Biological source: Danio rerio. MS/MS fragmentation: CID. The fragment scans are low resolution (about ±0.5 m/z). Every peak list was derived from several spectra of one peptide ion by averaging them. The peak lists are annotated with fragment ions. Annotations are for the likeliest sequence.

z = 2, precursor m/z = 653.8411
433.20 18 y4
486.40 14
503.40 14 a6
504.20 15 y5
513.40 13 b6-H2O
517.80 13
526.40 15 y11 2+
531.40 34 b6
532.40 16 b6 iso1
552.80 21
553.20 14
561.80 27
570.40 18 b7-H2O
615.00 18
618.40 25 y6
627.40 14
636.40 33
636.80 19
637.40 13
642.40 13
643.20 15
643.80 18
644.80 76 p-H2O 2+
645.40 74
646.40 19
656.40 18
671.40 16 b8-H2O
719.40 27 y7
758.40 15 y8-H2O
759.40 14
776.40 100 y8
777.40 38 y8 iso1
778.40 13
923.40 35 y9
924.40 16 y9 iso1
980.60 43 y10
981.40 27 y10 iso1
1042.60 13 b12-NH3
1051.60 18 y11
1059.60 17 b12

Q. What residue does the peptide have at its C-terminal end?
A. K, that is, lysine.

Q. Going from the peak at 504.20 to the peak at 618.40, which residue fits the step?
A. Between the peaks lies a gap of 114.20, matching asparagine (N), for which the residue mass is 114.04.

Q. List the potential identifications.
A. {"ALAAGFGTNANATK": "99%"}

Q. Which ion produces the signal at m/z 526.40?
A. Assignment for m/z 526.40: y11 2+, i.e. the last 11 residues (AGFGTNANATK), charge 2+.